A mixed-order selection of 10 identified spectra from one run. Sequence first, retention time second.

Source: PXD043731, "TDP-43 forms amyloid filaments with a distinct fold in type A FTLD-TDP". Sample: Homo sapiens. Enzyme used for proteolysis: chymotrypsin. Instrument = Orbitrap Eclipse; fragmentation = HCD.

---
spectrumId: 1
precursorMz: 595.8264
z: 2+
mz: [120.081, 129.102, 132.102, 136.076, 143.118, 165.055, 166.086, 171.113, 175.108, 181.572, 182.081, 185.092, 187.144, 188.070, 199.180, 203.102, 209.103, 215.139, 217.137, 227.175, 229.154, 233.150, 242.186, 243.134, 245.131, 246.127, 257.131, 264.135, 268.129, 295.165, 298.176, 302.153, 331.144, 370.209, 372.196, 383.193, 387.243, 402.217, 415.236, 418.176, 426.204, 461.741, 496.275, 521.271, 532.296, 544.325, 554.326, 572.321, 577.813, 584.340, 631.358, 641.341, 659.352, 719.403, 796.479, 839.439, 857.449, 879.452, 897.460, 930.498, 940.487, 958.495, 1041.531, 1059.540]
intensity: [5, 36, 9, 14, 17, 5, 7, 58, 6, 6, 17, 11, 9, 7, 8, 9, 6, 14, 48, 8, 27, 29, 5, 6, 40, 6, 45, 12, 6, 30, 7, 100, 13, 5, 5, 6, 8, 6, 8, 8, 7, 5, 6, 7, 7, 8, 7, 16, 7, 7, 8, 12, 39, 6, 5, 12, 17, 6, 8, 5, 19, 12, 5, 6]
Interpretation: KIC(cam)GLSPTTTL
Confidence: 99%
Peak annotations:
132.102,y1
215.139,y2-H2O
233.150,y2
242.186,b2
298.176,int(LSP)
331.144,int(IC(cam)G)
402.217,b3
418.176,int(C(cam)GLS)
521.271,b10-H2O++
532.296,y5
544.325,a5
572.321,b5
631.358,a6
641.341,b6-H2O
659.352,b6
839.439,b8-H2O
857.449,b8
940.487,b9-H2O
958.495,b9
1041.531,b10-H2O
1059.540,b10
RT (min): 59.9

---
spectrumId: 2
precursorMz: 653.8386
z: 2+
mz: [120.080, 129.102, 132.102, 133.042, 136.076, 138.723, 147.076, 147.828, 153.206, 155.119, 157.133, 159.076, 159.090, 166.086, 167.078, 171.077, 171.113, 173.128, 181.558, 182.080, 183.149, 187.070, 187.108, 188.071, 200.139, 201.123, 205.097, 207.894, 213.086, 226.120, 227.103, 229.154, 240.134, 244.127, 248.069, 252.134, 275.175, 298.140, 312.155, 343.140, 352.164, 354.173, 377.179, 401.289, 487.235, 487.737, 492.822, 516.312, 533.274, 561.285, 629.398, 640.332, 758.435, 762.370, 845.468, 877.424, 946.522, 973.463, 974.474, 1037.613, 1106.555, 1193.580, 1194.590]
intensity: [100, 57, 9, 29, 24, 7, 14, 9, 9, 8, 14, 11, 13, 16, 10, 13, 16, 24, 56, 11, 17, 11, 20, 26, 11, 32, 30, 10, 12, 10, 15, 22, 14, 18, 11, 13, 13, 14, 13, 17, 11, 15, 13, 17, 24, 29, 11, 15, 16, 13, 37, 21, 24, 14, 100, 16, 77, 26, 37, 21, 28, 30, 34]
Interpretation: LSC(cam)TSELDRLL
Confidence: 99%
Peak annotations:
132.102,y1
133.042,imm(C(cam))
173.128,a2
201.123,b2
343.140,b3-H2O
401.289,y3
516.312,y4
629.398,y5
758.435,y6
845.468,y7
946.522,y8
1106.555,y9
1193.580,y10
1194.590,y10 13C
RT (min): 86.4

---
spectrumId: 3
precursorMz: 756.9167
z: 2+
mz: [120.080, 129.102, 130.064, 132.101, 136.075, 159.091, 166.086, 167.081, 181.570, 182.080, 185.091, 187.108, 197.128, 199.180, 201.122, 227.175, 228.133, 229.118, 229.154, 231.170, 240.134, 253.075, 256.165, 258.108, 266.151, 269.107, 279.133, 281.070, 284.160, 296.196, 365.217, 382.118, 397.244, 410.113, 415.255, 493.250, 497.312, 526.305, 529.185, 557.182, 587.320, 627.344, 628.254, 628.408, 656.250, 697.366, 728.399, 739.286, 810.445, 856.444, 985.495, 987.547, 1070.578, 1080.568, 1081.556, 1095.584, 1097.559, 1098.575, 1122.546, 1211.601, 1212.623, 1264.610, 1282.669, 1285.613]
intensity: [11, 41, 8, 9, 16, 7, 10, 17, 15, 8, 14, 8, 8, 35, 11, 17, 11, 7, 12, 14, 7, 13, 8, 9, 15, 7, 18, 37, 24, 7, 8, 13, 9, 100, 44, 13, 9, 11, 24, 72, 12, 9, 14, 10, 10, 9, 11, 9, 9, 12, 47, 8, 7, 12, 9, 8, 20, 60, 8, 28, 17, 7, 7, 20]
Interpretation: KQAADLTQELPSVL
Confidence: 99%
Peak annotations:
132.101,y1
231.170,y2
240.134,b2-NH3
258.108,int(AAD)
266.151,int(PSV-H2O)
284.160,int(PSV)
397.244,y4-H2O
415.255,y4
493.250,b9++
627.344,b6
728.399,b7
856.444,b8
985.495,b9
1070.578,a10
1080.568,b10-H2O
1081.556,b10-NH3
1097.559,y10-NH3
1098.575,b10
1282.669,b12
RT (min): 90.1

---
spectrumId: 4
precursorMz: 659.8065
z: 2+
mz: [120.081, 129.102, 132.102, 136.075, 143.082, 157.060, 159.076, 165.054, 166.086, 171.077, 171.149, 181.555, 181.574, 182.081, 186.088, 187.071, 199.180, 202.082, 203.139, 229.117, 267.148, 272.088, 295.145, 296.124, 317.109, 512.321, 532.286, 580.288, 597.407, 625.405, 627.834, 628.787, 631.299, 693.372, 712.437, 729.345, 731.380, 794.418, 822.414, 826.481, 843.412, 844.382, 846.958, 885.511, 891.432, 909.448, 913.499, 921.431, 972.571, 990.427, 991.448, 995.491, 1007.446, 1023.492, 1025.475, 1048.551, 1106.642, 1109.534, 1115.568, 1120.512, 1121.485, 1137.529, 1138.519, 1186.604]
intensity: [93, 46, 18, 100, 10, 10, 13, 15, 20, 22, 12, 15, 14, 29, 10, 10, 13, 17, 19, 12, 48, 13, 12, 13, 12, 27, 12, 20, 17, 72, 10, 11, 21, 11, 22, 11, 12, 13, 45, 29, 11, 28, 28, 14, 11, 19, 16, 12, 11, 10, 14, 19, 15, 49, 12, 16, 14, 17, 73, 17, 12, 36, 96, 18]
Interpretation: FFERLESNNY
Confidence: 99%
Peak annotations:
120.081,imm(F)
136.075,imm(Y)
182.081,y1
267.148,a2
295.145,b2
296.124,y2
580.288,b4
693.372,b5
794.418,a6
822.414,b6
891.432,b7-H2O
909.448,b7
995.491,a8
1007.446,y8-NH3
1023.492,b8
1109.534,a9
1120.512,b9-NH3
1137.529,b9
RT (min): 59.8

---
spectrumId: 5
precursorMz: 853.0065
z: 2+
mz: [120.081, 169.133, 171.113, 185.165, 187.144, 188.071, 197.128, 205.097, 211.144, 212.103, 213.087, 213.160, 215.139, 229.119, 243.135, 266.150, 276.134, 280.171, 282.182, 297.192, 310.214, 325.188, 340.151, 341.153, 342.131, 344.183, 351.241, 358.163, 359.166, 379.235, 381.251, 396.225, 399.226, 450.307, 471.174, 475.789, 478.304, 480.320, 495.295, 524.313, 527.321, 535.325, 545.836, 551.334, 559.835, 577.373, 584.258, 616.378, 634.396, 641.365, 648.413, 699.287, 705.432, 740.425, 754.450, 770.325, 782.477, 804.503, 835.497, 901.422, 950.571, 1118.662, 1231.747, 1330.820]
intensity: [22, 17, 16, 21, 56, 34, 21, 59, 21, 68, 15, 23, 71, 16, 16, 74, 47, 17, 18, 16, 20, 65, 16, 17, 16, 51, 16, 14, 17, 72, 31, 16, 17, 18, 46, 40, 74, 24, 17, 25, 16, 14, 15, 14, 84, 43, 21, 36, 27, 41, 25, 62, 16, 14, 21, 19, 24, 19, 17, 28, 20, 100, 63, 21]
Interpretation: VLNKVDLAPPALVVAW
Confidence: 99%
Peak annotations:
185.165,a2
205.097,y1
213.160,b2
266.150,int(APP)
276.134,y2
282.182,int(LAP)
379.235,int(LAPP)
381.251,int(PALV)
399.226,int(VDLA)
475.789,b9++
478.304,int(PPALV)
480.320,int(PALVV)
524.313,b10++
559.835,b11++
577.373,int(PPALVV)
616.378,b12++
782.477,b7
835.497,b8-H2O
950.571,b9
1118.662,b11
1231.747,b12
1330.820,b13
RT (min): 103.4

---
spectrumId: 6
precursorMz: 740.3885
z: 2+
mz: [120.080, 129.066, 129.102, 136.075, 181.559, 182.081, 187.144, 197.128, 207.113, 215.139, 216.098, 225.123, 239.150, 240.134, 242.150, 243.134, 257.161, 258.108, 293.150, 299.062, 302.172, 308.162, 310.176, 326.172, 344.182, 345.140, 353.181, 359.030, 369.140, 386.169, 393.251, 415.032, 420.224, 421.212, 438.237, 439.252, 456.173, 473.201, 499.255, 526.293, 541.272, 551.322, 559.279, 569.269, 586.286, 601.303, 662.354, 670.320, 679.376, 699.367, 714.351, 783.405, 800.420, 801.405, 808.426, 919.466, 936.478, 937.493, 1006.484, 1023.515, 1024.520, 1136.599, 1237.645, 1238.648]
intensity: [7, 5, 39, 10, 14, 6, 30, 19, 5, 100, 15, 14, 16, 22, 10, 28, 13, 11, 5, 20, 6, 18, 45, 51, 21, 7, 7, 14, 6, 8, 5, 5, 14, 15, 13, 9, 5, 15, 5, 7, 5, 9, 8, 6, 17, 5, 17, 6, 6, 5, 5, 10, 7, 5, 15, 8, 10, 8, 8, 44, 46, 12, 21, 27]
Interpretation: EITLSQEQIQKY
Confidence: 99%
Peak annotations:
136.075,imm(Y)
182.081,y1
215.139,a2
216.098,int(SQ)
225.123,b2-H2O
242.150,int(QI)
243.134,b2
257.161,int(QK)
258.108,int(QE)
293.150,y2-NH3
302.172,int(TLS)
310.176,y2
326.172,b3-H2O
344.182,b3
345.140,int(SQE)
386.169,int(QEQ)
420.224,y3-H2O
421.212,y3-NH3
438.237,y3
439.252,b4-H2O
473.201,int(SQEQ)
499.255,int(QEQI)
526.293,b5-H2O
551.322,y4
662.354,y5-NH3
679.376,y5
801.405,b7
808.426,y6
919.466,y7-NH3
936.478,y7
1006.484,y8-NH3
1023.515,y8
1024.520,b9-H2O
1136.599,y9
1237.645,y10
1238.648,y10 13C
RT (min): 57.4

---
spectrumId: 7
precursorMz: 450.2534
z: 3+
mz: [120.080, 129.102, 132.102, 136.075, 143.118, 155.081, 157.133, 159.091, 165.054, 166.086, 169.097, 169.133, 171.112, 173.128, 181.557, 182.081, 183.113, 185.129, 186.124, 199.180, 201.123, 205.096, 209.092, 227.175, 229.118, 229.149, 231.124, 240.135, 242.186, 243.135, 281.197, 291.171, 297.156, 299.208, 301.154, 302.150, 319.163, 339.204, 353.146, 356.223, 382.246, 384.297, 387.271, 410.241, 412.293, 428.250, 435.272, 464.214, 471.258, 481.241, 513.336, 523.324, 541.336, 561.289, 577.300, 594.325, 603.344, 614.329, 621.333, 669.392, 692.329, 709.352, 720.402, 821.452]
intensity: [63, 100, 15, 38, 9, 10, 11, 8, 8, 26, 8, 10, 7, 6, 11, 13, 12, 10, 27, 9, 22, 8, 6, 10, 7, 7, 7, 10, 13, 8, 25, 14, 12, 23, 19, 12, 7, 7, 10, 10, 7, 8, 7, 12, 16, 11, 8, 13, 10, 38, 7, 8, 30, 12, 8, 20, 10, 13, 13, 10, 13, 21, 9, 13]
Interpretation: GKILEVDLKNGY
Confidence: 99%
Peak annotations:
136.075,imm(Y)
169.097,b2-NH3
182.081,y1
186.124,b2
281.197,b3-H2O
299.208,b3
353.146,y3
384.297,a4
412.293,b4
464.214,y4-NH3
471.258,int(DLKN)
481.241,y4
513.336,a5
523.324,b5-H2O
541.336,b5
577.300,y5-NH3
594.325,y5
692.329,y6-NH3
709.352,y6
RT (min): 59.2

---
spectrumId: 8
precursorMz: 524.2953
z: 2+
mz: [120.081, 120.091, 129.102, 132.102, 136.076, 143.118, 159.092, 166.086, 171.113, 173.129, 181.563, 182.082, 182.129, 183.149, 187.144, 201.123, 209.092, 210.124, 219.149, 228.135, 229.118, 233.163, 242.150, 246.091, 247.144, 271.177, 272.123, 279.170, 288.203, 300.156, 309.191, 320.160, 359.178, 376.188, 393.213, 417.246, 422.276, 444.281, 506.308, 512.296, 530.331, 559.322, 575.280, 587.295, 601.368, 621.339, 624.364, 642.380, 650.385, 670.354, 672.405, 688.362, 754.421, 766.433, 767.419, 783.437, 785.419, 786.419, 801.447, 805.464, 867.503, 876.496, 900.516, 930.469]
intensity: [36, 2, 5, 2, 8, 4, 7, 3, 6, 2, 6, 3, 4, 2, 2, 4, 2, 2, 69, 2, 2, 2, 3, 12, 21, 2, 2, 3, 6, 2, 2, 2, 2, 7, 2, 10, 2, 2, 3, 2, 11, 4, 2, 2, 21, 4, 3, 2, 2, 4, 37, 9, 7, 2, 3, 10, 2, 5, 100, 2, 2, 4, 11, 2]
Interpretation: FVEAALERL
Confidence: 99%
Peak annotations:
120.081,imm(F)
132.102,y1
201.123,int(VE-CO)
219.149,a2
229.118,int(VE)
247.144,b2
271.177,y2-NH3
272.123,int(EAA)
288.203,y2
300.156,int(VEA)
376.188,b3
417.246,y3
530.331,y4
601.368,y5
672.405,y6
783.437,y7-H2O
801.447,y7
900.516,y8
RT (min): 76.6

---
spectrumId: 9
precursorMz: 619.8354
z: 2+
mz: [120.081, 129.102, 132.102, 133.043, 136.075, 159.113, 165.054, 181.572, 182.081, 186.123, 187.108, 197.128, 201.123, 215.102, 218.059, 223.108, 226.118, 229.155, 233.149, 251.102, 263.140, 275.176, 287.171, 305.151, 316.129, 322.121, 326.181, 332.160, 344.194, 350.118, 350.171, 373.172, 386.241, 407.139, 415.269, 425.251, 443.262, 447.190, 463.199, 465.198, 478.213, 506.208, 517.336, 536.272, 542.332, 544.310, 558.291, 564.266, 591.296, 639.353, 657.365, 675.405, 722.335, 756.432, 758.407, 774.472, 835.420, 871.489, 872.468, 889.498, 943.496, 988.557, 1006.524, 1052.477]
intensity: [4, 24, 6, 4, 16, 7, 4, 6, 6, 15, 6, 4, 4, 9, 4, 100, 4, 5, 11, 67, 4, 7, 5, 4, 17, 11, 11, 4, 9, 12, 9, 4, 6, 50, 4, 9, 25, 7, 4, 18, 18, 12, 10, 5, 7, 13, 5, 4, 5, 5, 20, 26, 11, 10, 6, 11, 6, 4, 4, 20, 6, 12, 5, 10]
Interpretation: SYVDVGTGKVTL
Confidence: 99%
Peak annotations:
132.102,y1
136.075,imm(Y)
186.123,int(GK)
187.108,int(VD-CO)
201.123,int(VT)
215.102,int(VD)
223.108,a2
233.149,y2
251.102,b2
263.140,int(YV)
287.171,int(TGK)
332.160,b3-H2O
344.194,int(GTGK)
350.171,b3
373.172,int(DVGT)
386.241,int(TGKV)
447.190,b4-H2O
465.198,b4
517.336,y5
536.272,a5
564.266,b5
675.405,y7
722.335,b7
774.472,y8
871.489,y9-H2O
872.468,y9-NH3
889.498,y9
1006.524,b10
RT (min): 67.0

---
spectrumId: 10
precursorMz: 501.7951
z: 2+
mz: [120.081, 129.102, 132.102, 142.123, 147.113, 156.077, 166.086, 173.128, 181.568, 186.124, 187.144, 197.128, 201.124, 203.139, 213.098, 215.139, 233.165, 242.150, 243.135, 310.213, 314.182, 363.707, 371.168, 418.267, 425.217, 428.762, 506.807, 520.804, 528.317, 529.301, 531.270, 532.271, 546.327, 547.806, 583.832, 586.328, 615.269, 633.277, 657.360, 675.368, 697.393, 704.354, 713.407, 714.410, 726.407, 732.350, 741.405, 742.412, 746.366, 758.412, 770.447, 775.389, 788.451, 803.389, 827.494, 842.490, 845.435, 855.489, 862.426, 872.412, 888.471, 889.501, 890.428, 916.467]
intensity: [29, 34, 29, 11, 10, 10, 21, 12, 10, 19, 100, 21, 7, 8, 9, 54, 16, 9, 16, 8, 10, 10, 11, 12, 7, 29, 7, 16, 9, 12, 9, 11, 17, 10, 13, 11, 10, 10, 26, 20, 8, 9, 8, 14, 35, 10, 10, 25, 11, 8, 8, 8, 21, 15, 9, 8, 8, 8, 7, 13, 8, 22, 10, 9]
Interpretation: ITLEQGKTL
Confidence: 99%
Peak annotations:
132.102,y1
187.144,a2
197.128,b2-H2O
201.124,y4-NH3++
215.139,b2
310.213,b3-H2O
314.182,int(QGK)
418.267,y4
528.317,y5-H2O
529.301,y5-NH3
546.327,y5
657.360,y6-H2O
675.368,y6
770.447,b7
788.451,y7
889.501,y8
RT (min): 43.9